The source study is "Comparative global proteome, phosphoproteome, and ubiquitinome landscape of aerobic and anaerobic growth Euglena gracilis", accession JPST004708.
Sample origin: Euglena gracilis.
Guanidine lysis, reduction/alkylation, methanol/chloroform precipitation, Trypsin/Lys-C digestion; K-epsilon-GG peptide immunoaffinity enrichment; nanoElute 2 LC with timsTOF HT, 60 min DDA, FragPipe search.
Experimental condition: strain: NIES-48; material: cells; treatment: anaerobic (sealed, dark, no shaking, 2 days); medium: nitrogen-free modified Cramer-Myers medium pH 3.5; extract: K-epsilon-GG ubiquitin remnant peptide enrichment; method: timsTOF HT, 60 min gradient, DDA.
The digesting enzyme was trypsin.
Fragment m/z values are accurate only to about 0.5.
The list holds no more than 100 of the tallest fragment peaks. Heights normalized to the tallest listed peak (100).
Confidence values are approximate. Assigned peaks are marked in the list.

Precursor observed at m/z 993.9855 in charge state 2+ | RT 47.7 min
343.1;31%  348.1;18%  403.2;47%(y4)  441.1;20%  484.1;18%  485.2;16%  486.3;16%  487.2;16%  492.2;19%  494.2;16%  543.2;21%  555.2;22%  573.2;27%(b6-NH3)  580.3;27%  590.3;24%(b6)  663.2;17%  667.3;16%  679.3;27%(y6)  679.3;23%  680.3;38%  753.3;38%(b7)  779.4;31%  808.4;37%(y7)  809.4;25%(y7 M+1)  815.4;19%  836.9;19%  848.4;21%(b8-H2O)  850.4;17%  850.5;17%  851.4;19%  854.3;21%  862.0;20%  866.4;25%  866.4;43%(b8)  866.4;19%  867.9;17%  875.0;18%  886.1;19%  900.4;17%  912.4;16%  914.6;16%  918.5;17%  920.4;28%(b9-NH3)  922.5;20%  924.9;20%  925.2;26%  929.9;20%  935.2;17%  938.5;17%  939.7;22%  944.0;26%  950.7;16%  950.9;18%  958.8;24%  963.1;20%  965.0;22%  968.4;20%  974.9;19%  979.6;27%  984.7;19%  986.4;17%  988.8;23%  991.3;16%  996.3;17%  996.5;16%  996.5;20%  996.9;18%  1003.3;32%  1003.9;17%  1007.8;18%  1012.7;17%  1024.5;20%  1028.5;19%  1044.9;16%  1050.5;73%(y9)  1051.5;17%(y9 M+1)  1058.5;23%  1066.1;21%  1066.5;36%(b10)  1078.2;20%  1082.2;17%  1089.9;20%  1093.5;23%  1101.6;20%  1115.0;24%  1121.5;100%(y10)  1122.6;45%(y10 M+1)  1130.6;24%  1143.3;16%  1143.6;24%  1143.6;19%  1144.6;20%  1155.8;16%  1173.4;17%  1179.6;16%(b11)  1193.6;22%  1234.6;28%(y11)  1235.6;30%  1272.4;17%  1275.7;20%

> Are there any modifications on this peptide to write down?
No modifications to list.

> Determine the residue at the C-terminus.
Lysine, written K.

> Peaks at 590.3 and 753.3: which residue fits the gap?
The gap is 163.0, which matches tyrosine (Y), residue mass 163.1.

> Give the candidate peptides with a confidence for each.
SSQSSLYLAELEFENAAK
Probability: 99%

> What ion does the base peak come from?
The peak at m/z 1121.5 is assigned to y10, which represents the last 10 residues (AELEFENAAK), charge 1+.

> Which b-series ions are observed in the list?
b6, b7, b8, b10 and b11.

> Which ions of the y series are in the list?
y4, y6, y7, y9, y10 and y11.

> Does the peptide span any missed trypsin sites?
Count: 0.